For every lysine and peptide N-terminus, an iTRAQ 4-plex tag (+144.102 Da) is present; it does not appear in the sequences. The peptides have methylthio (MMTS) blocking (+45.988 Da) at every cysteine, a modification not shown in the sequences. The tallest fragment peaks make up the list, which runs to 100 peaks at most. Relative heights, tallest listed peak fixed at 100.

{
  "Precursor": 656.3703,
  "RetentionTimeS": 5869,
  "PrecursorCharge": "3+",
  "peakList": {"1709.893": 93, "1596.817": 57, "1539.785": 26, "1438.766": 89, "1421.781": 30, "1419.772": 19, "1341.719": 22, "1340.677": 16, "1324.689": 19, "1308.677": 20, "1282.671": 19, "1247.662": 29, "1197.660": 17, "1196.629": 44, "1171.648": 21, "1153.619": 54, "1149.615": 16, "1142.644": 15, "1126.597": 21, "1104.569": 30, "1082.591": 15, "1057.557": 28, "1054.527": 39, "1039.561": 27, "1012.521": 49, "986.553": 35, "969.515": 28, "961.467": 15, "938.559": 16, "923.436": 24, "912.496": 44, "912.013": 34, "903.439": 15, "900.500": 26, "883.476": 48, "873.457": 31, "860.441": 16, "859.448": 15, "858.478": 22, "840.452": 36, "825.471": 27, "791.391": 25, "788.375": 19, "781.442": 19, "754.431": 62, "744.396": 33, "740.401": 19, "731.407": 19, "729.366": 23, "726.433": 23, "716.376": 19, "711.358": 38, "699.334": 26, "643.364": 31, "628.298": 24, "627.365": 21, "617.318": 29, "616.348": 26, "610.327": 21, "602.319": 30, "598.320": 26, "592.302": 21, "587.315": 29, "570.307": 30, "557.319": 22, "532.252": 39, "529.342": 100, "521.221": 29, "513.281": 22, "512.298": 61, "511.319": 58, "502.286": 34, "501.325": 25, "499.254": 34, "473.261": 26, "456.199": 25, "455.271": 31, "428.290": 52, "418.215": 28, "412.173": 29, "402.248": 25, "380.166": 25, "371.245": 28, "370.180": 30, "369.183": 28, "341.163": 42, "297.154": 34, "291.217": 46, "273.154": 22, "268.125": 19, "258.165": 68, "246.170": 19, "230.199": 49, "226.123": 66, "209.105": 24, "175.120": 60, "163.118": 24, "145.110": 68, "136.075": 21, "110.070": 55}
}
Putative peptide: ILGTPQALEGAQEIARR
Estimated confidence: probable
Modifications: only the fixed ones
Molecular formula: C82[13C]3H147N26[15N]O26
Monoisotopic mass: 1966.1082 Da
Error: -9.7 ppm
Bond coverage: 6 of 16
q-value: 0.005
Protein: Holliday junction branch migration complex subunit RuvB (ruvB, A0A1S6GPV4)
Order not shown by the fragments: I1-L2, G3-T4, Q6-A7, L8-E9, G10-R16
Interpreted peaks:
175.120: y_1
900.500: y_8
1142.644: y_10
1341.719: y_12
1438.766: y_13
1596.817: y_15
529.342: b_4
627.365: y_5-NH3
754.431: y_6-H2O
825.471: y_7-H2O
883.476: y_8-NH3
1012.521: y_9-NH3
1196.629: y_11-NH3
598.320: y_11-H2O^2
1324.689: y_12-NH3
230.199: a_1
297.154: internal PQA
145.110: tag ion

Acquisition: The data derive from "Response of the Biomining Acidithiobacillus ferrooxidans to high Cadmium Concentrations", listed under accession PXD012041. Sample organism: Acidithiobacillus ferrooxidans ATCC 53993. Experimental condition: strain: ATCC 53993; material: cells; itraq mix: control (114), adapted to 100 mM CdSO4 (115), 60 min shock in 75 mM CdSO4 (116). Peptides were generated by digestion with trypsin. Which instrument? TripleTOF 5600.